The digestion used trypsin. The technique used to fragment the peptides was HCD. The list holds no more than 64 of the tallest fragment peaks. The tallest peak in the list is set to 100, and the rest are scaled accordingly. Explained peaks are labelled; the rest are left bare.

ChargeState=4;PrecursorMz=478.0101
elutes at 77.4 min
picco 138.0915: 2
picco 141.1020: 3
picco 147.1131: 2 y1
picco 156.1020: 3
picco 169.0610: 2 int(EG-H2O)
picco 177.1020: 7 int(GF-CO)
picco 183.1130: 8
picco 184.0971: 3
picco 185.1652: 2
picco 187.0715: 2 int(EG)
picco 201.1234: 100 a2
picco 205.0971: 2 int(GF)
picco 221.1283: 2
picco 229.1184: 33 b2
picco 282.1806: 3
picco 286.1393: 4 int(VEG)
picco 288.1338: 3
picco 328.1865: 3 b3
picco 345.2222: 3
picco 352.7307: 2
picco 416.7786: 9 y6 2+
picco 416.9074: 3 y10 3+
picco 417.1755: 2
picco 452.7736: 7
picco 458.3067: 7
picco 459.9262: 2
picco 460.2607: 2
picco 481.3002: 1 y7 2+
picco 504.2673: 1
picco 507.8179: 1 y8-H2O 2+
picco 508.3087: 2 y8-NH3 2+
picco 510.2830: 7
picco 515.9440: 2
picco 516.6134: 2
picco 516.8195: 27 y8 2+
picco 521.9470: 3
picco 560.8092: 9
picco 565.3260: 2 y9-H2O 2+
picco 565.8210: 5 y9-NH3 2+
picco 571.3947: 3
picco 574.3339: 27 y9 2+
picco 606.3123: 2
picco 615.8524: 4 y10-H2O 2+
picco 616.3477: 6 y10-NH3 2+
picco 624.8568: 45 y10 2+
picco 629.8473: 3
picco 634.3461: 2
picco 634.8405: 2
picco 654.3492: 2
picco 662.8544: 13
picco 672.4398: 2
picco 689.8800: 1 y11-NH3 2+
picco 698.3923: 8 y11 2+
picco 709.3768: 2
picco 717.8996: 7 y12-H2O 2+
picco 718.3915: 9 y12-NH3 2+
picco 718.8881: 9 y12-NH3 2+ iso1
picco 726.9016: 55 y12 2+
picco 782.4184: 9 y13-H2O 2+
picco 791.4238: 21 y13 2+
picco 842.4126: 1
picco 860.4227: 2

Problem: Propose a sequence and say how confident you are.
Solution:
  DLVEGFTDAEIRRFIK	confident, 99%

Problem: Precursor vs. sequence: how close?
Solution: +0.4 ppm, based on a calculated m/z of 478.0099.

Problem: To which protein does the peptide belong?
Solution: Chromodomain-helicase-DNA-binding protein 2 (CHD2, O14647), residues 1126 to 1141.

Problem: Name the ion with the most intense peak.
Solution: The identity of the m/z 201.1234 peak is a2: the first 2 residues (DL), charge 1+, minus CO.